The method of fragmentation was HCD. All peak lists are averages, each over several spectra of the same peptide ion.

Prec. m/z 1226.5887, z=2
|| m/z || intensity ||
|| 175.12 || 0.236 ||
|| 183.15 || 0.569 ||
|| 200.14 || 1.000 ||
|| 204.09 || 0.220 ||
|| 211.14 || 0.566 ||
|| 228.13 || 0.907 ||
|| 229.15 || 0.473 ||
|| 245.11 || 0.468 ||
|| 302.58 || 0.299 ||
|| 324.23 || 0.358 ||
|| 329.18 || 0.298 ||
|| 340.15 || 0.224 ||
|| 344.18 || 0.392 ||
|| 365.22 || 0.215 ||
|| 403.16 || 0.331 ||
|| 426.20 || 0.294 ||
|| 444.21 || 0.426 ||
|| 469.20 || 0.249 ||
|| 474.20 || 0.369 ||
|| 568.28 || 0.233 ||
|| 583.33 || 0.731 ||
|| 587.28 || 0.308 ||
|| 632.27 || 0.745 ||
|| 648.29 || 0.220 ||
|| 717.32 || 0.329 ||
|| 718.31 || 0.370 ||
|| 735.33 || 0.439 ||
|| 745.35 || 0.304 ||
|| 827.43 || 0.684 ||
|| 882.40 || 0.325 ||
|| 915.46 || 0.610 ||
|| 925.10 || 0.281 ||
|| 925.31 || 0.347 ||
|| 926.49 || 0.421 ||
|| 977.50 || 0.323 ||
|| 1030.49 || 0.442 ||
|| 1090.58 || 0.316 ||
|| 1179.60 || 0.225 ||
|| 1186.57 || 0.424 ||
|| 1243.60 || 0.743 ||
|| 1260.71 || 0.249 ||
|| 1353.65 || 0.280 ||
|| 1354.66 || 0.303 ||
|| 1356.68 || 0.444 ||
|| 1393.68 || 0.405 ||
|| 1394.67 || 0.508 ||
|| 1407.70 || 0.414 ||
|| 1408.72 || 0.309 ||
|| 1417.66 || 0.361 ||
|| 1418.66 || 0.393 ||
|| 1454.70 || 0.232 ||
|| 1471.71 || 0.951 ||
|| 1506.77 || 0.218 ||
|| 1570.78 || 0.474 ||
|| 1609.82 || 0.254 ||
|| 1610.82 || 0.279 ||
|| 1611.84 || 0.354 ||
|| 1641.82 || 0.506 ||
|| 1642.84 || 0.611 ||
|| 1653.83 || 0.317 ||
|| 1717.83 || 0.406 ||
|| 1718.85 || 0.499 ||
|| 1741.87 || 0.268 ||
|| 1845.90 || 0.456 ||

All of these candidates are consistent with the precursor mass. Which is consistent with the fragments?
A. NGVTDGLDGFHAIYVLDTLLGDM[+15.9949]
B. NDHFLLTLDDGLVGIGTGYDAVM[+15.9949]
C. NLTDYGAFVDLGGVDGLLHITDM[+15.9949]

C
A count of matched b and y ions gives 0 for A, 1 for B and 16 for C.

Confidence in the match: high
Ions assigned:
200.14 a2
228.13 b2
329.18 b3
426.20 b4-H2O
444.21 b4
568.28 y5-CH4SO
632.27 y5
717.32 b7-H2O
718.31 b7-NH3
735.33 b7
745.35 y6
882.40 b8
915.46 y8
1030.49 y9
1179.60 y12-CH4SO
1186.57 y11
1243.60 y12
1356.68 y13
1407.70 y14-CH4SO
1408.72 y14-CH4SO 13C
1471.71 y14
1506.77 y15-CH4SO
1570.78 y15
1653.83 y16-CH4SO
1717.83 y16
1718.85 y16 13C
1845.90 y18